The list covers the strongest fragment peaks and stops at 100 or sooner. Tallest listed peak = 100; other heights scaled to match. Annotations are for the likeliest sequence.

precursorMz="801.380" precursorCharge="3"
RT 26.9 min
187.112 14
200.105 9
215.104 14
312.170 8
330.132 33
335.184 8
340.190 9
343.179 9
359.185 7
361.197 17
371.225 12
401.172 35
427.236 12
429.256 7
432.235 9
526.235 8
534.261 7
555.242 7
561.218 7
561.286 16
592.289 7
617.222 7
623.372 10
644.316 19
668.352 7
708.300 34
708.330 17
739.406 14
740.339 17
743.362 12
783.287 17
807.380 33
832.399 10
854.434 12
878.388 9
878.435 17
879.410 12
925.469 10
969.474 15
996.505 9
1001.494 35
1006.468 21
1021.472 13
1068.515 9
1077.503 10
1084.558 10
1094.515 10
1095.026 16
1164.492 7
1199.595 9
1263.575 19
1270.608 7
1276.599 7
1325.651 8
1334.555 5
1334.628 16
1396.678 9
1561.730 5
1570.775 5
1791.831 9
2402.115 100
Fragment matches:
- precursor+, 2402.115
- b4+, 401.172
- y18++, 1001.494
- y5+, 708.300
- b3+, 330.132
- y6+, 807.380
- y8+, 1006.468
- y11+, 1263.575
- y5-CH4SO+, 644.316
- b7+, 740.339
- y2+, 361.197
- y13-H2O++, 708.330
- y7+, 878.435
- y4+, 561.286
- y12+, 1334.628
- y20++ 13C, 1095.026
- b2+, 215.104
- y20++, 1094.515
- y10-CH4SO+, 1084.558
- y9+, 1077.503
- y16+, 1791.831
- AQ internal, 200.105
- y3+, 432.235
- b10+, 1068.515
- b14+, 1396.678
- y12-CH4SO+, 1270.608
- y14+, 1561.730
Proposed peptide: DVDAPLETQVADAAQAVM[Oxidation]EAWR, 0.99
Theoretical neutral mass: 2401.1220 Da; Explained intensity: 63%; Cleavages seen: 16 of 21; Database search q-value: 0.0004; Precursor neutral mass: 2401.118 Da

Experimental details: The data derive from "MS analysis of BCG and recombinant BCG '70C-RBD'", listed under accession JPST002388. Experimental condition: organism: Mycobacterium bovis BCG; medium: Sauton medium; extract: SDS-PAGE gel band, in-gel trypsin digest. The protein sample was treated with trypsin for digestion. The instrument used was TripleTOF 5600.